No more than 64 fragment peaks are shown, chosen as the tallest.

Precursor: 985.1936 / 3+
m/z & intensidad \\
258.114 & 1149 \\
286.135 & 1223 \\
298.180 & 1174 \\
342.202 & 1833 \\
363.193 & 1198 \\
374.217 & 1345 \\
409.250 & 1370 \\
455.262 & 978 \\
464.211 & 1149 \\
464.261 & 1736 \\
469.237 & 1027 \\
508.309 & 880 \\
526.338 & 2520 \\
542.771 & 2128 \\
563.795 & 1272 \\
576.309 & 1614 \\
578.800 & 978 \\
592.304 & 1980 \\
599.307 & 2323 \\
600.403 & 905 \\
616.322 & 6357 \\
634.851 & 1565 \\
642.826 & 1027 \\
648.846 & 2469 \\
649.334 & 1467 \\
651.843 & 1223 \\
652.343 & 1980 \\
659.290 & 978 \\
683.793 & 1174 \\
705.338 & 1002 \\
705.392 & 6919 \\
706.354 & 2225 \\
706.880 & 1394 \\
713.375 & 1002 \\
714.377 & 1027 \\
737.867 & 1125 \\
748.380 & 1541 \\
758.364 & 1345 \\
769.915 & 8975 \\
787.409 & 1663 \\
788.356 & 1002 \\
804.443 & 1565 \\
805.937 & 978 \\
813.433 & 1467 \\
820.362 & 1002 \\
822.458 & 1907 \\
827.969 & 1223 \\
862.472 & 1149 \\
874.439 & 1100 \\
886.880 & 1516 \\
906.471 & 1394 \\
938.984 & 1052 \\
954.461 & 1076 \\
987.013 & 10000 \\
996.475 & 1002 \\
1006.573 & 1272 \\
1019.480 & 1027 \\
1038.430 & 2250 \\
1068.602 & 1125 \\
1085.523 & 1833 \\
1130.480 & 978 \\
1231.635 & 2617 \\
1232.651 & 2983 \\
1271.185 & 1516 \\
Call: LDLALGYSHNIVLEIAPEVSLETISEK (confidence 0.90)
Molecular formula: C133H217N31O44; Mass error: -3.6 ppm; Explained intensity: 38%; Measured neutral mass: 2952.559 Da
Fragment ions:
342.202	b_3
363.193	y_3
464.261	HNIV internal
508.309	b_5-H2O
542.771	b_10++
599.307	b_11++
616.322	y_11++
642.826	y_12-H2O++
648.846	b_12++
651.843	y_12++
705.392	b_13++
706.354	y_6
769.915	b_14++
906.471	y_8
1231.635	y_11
1271.185	y_23++

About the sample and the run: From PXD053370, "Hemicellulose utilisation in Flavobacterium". The sample was taken from Flavobacterium sp. F52. Cultures harvested at mid-late growth, lysed by boiling in LDS buffer, single SDS-PAGE gel band excised, reduced/alkylated, trypsin digested; nanoLC-ESI-MS/MS on Orbitrap Fusion, 60 min gradient, 25 cm column; MaxQuant LFQ. Proteins were digested with trypsin. Instrument used: Orbitrap Fusion.